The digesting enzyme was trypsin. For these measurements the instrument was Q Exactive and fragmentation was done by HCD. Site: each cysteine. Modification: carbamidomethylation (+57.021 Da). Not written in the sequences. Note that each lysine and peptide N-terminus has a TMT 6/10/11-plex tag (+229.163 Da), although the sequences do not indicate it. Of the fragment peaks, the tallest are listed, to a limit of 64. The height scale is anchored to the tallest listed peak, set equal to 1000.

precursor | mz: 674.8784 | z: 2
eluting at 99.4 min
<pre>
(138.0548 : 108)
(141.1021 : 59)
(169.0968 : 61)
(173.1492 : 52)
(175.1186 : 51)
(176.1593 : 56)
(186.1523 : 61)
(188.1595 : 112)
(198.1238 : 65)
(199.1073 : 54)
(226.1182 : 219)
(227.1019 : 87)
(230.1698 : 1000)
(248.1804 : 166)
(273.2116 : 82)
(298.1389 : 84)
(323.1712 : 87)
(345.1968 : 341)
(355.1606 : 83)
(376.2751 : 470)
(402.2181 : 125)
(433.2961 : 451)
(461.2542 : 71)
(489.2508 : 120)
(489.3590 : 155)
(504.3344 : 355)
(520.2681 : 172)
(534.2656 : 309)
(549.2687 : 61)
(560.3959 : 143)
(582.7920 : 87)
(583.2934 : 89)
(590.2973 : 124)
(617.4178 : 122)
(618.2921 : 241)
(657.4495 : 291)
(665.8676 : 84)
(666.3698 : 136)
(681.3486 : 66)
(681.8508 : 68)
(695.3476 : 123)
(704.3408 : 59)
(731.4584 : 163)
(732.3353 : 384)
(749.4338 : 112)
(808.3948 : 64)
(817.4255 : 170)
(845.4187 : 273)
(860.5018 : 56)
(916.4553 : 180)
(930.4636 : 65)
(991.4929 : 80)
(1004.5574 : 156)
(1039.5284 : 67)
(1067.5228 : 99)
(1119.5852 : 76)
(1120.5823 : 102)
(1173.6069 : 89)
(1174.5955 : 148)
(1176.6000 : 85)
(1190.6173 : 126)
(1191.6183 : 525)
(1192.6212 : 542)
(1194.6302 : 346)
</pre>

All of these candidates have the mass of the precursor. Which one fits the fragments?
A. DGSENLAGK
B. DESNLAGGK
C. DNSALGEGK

A, DGSENLAGK. Matched b and y ions by option: 14 for A, 5 for B and 5 for C.

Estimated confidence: 99%
Annotation: 376.2751 = y1+, 433.2961 = y2+, 504.3344 = y3+, 617.4178 = y4+, 731.4584 = y5+, 860.5018 = y6+, 1004.5574 = y8+, 345.1968 = b1+, 402.2181 = b2+, 489.2508 = b3+, 618.2921 = b4+, 732.3353 = b5+, 845.4187 = b6+, 916.4553 = b7+, 461.2542 = a3+, 590.2973 = a4+, 704.3408 = a5+, 817.4255 = a6+, 665.8676 = precursor-H2O++, 666.3698 = precursor-NH3++, 230.1698 = cleaved tag